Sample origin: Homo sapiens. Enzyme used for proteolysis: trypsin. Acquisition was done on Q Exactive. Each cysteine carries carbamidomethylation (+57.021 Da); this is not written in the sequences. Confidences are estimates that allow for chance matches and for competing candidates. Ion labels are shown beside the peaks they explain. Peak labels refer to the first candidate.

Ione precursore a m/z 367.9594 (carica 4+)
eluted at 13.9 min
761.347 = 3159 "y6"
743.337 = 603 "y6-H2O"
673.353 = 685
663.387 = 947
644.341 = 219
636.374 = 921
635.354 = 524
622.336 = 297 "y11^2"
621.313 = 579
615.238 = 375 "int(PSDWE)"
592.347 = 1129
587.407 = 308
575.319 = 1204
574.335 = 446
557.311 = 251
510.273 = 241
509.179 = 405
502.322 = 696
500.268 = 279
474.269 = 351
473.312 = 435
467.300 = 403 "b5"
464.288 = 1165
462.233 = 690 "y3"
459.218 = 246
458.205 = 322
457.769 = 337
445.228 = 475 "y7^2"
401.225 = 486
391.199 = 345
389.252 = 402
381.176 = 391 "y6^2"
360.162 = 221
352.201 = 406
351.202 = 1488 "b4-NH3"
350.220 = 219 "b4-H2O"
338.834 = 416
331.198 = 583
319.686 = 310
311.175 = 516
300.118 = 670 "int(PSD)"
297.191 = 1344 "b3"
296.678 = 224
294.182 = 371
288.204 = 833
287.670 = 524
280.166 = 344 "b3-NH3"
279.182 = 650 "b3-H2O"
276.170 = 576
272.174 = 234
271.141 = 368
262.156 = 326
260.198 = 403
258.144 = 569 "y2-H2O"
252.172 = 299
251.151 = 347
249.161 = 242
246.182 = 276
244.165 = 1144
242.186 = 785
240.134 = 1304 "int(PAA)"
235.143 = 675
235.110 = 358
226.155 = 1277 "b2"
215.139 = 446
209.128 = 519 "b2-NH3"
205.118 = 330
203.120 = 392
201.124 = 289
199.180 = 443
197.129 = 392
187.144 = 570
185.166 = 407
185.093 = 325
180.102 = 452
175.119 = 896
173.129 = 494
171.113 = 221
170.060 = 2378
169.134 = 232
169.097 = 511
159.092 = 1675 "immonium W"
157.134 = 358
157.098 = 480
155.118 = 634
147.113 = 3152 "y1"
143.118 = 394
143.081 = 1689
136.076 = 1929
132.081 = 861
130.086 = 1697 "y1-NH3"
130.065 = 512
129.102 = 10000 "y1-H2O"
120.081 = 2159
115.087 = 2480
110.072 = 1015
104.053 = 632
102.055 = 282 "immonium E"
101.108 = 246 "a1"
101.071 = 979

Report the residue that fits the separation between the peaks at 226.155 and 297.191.
The match is alanine (A): gap 71.036, residue mass 71.037.

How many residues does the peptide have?
Residues: 13.

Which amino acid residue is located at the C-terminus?
K (lysine).

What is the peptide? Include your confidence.
KPAAVLKPSDWEK 99%
Looks chimeric with: AAQLGFK (2+), giving 143.08 [b2] | 271.14 [b3] | 294.18 [y2] | 464.29 [y4] | 592.35 [y5] | 663.39 [y6]